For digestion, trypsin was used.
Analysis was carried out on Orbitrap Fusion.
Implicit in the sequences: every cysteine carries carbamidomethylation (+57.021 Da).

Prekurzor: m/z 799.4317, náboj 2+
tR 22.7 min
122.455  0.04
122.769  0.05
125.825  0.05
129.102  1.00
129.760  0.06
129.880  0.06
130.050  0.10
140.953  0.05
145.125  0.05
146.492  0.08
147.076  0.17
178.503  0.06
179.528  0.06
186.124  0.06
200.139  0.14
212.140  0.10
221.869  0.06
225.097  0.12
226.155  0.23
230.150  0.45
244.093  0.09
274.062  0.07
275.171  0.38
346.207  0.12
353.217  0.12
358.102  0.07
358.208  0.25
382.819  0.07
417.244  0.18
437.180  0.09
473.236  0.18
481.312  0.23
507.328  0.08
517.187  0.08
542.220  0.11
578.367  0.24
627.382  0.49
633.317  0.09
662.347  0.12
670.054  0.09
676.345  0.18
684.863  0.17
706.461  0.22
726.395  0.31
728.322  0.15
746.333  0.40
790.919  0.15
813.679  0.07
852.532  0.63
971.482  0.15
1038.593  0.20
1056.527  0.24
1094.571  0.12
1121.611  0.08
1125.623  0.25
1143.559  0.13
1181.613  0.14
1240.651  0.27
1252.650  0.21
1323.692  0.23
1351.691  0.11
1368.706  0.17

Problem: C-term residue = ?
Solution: The residue is glutamine (Q).

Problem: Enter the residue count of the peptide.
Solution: Number of residues: 15.

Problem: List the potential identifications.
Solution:
#1 TKQDSGEPKPLAAKQ (99%)

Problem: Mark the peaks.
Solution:
852.532	y8
627.382	y6
230.150	b2
746.333	b7
275.171	y2
726.395	b14++
1240.651	y12
1125.623	y11
358.208	b3
578.367	internal PKPLAA
481.312	internal PLAAK
226.155	internal PK
1323.692	b13
1252.650	b12
1038.593	y10
417.244	y4
473.236	b4
676.345	y13-NH3++
1368.706	y13
684.863	y13++
147.076	y1
971.482	b9
728.322	b7-H2O
790.919	parent-NH3++
200.139	internal AK
1181.613	b11
353.217	internal PLAA
346.207	y3
662.347	b13++
1351.691	y13-NH3
212.140	b2-H2O
130.050	y1-NH3
244.093	internal QD
507.328	internal PKPLA

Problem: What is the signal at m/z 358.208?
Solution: Identity of m/z 358.208: b3 - the first 3 residues (TKQ), charge 1+.